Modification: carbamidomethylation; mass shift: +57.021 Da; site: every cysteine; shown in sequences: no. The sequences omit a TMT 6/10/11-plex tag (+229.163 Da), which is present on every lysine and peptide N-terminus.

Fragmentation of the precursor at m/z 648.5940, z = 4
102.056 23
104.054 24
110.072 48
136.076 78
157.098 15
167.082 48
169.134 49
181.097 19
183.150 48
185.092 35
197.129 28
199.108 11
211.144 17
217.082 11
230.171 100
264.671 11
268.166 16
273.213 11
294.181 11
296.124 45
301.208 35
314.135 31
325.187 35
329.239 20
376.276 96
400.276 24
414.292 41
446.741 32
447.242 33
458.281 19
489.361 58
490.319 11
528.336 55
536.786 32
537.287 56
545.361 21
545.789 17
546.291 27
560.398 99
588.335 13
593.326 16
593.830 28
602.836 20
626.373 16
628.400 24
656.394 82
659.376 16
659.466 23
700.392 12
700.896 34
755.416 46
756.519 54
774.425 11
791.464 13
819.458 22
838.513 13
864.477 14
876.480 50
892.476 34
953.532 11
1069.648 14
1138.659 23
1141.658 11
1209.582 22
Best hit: ALNQYGMSDPSEPSEPVALK
Match probability: 99%
Mass error: +4.4 ppm | Intensity explained: 51% | Bonds covered: 13 of 19 | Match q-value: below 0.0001 | Protein: Myomesin-3 (Myom3, A2ABU4) | Protein positions: 578-597 | Organism: Mus musculus | Observed mass: 2590.347 Da | Residues the ladder does not order: M7-D9, P10-E12, P13-E15
Identified fragments: 102.056 [E immonium], 104.054 [M immonium], 136.076 [Y immonium], 230.171 [tag ion], 268.166 [int. PVA], 273.213 [a1], 296.124 [int. PSE-H2O], 301.208 [b1], 314.135 [int. PSE], 376.276 [y1], 414.292 [b2], 489.361 [y2], 528.336 [b3], 560.398 [y3], 628.400 [a4], 656.394 [b4], 659.466 [y4], 756.519 [y5], 791.464 [a5], 819.458 [b5], 876.480 [b6], 1069.648 [y8], 1209.582 [b9]

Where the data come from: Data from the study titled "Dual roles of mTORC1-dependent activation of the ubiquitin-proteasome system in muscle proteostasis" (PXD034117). The biological source of the sample is Mus musculus. Sample conditions: material: skeletal muscle. Protein cleavage by trypsin. Recorded on Q Exactive HF.